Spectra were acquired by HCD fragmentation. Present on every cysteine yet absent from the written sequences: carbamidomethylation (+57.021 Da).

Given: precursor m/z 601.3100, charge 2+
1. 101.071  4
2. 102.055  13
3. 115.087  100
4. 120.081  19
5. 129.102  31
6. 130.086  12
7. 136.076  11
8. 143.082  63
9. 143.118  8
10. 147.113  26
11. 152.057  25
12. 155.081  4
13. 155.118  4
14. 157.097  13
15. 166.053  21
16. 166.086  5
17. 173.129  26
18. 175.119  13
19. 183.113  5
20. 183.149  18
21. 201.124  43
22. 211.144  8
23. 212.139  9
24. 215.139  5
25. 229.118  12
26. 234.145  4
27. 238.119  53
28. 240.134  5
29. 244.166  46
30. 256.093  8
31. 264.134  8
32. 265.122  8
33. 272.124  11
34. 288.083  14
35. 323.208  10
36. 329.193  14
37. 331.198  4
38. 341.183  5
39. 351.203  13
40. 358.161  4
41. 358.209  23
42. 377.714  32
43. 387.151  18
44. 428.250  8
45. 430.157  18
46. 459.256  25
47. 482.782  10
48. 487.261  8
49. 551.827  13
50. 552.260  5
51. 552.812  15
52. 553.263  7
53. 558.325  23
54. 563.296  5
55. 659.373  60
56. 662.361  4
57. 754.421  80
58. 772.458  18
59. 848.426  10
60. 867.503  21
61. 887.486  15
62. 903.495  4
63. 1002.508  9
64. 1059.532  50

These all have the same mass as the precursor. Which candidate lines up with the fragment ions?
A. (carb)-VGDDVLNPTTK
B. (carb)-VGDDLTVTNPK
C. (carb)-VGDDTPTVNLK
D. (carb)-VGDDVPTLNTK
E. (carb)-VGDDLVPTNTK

Answer: B

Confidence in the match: firm
Peak identities: 115.09 a1, 129.10 y1-H2O, 130.09 y1-NH3, 143.08 b1, 147.11 y1, 173.13 int TV-CO, 183.11 int TV-H2O, 201.12 int TV, 215.14 int LT, 229.12 int DL, 244.17 y2, 288.08 int GDD, 341.18 y3-NH3, 358.21 y3, 430.16 b4, 459.26 y4, 558.33 y5, 659.37 y6, 772.46 y7, 887.49 y8, 1002.51 y9, 1059.53 y10